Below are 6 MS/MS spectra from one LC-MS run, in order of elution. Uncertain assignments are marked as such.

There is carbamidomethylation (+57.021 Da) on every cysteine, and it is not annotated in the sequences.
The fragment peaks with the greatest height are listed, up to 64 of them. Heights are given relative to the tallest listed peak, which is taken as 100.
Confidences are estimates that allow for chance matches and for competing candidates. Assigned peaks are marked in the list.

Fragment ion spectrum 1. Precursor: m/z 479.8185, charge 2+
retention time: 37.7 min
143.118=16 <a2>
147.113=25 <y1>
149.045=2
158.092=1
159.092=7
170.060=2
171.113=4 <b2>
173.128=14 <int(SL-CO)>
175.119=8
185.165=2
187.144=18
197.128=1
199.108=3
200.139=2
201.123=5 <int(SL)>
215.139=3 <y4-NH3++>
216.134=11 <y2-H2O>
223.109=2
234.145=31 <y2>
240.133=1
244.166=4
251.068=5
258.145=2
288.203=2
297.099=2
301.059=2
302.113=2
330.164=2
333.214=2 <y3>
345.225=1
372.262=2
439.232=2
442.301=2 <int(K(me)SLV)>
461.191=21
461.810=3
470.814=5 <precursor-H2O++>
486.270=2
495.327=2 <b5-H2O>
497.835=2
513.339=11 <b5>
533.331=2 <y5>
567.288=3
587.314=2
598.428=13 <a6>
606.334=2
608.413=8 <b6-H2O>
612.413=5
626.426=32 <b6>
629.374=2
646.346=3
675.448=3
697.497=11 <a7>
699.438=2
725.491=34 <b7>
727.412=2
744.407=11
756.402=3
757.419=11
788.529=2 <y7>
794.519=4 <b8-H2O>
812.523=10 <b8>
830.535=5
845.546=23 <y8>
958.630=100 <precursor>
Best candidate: LGLK(me)SLVSK
Probability correct: 45%
Other contenders: LGIK(me)SLVSK - 45%
These differ only by I and L, which have the same mass.

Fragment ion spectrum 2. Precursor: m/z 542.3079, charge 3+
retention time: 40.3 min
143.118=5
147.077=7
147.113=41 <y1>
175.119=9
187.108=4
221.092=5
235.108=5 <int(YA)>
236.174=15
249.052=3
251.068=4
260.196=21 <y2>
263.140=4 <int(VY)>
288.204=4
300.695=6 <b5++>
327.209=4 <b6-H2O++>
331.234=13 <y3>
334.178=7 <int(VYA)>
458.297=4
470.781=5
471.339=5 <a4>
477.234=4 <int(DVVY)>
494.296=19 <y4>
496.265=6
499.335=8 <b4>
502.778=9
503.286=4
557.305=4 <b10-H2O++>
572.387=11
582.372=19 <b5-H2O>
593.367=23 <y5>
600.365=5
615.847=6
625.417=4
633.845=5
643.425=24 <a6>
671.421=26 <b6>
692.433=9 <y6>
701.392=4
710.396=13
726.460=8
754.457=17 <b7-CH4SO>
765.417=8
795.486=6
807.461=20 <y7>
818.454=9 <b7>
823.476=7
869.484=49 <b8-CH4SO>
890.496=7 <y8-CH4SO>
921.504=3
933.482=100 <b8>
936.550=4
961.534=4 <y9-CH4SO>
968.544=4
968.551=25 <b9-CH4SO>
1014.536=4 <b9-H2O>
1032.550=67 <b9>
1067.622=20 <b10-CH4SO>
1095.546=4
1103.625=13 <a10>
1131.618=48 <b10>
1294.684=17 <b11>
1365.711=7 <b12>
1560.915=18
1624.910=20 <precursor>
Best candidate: RK(me)TVTAM(ox)DVVYALK
Probability correct: 75%
Other contenders: R(me)KTVTAM(ox)DVVYALK - 10%
Localization is not certain.

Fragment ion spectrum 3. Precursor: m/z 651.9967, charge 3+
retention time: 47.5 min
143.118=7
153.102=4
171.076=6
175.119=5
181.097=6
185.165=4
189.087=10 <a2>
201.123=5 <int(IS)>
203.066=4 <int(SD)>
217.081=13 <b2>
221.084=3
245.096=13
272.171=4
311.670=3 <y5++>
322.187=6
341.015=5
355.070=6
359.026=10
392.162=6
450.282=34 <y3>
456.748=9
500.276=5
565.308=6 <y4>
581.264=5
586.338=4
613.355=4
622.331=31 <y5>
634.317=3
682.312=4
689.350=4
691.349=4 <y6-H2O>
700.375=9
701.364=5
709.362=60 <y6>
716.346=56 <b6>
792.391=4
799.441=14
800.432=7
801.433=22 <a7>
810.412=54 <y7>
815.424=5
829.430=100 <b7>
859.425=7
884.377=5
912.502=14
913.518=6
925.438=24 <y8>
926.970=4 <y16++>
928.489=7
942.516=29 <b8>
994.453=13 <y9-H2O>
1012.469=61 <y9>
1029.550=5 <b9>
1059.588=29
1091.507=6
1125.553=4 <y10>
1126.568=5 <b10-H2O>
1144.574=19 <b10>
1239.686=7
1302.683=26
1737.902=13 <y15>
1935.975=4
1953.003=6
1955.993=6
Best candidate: TDLEK(me)DIISDTSGDFRK
Probability correct: 70%
Other contenders: TDLE(me)KDIISDTSGDFRK - 10%; TDLEKD(me)IISDTSGDFRK - 5%
Localization is not certain.

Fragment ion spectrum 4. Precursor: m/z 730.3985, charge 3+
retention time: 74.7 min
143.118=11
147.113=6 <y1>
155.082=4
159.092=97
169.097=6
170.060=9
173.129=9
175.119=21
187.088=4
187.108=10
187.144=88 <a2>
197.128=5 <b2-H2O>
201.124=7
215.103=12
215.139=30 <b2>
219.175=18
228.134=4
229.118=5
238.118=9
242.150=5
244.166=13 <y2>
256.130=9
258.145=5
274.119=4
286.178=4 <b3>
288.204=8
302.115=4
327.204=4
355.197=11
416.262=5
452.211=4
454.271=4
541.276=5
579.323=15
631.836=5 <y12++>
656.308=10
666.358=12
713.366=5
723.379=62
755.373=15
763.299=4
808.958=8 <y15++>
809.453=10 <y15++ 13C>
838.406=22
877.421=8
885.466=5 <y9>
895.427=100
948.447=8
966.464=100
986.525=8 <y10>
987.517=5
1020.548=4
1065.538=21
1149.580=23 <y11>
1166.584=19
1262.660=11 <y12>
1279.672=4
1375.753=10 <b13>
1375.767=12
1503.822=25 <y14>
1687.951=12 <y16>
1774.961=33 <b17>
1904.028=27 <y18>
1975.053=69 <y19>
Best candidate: TLAESALQLLYTAK(me)EAGGNPK
Probability correct: 75%
Other contenders: TLAESALQLLYTAKE(me)AGGNPK - 10%
Localization is not certain.

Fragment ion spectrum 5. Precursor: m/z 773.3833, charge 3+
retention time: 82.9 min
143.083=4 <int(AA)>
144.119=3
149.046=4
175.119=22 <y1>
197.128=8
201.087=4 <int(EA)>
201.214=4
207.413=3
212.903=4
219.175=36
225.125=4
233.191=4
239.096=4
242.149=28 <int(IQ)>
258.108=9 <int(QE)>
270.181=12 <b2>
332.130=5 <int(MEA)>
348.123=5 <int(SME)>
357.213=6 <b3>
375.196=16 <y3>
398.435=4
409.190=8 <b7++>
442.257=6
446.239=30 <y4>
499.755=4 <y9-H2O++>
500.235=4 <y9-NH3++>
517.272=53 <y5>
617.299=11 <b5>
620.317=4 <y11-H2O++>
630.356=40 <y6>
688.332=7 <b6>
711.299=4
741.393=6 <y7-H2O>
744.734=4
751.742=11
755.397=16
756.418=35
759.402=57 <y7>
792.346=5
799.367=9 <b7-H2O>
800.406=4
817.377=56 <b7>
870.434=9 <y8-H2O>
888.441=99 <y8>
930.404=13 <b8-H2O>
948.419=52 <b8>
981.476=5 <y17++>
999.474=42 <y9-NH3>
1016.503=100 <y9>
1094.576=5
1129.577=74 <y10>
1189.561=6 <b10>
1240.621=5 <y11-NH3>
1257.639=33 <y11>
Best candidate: LK(fo)SMEAEMIQLQEELAAAER
Probability correct: 50%
Other contenders: (fo)-LKSMEAEMIQLQEELAAAER - 40%
Localization is not certain.

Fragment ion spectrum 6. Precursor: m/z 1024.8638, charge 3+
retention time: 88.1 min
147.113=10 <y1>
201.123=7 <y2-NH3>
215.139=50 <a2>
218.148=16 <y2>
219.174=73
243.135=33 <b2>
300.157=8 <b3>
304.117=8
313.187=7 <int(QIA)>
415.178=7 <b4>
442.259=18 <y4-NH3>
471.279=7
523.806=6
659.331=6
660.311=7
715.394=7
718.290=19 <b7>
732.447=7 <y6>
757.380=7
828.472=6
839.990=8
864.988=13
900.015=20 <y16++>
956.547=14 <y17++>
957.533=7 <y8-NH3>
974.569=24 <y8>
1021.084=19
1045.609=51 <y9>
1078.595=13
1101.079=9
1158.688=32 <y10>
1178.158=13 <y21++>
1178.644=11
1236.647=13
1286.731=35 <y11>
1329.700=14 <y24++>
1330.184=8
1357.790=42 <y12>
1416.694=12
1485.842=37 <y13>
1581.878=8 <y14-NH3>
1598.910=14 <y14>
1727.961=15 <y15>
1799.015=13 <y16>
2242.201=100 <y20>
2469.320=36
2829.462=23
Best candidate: LEGDSTDLSDQIAELQAQIAELK(me)MQLAK
Probability correct: 85%
Other contenders: -
Chemical formula: C131H222N34O48S | Explained intensity: 68%

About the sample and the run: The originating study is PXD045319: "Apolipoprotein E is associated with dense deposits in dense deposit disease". Biological source: Homo sapiens. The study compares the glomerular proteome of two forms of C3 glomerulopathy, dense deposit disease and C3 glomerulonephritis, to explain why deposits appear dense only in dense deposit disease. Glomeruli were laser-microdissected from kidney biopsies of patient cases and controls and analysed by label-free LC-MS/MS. FFPE kidney sections; glomeruli laser-microdissected, heat-extracted in Tris/zwittergent, reduced (TCEP), alkylated, trypsin/LysC digested; nanoLC C18 80-min gradient, DDA on Orbitrap Exploris 480 or Q Exactive HF. Conditions of this sample: material: laser-microdissected glomeruli (FFPE kidney biopsy); clinical group: C3 glomerulonephritis. For digestion, trypsin was used.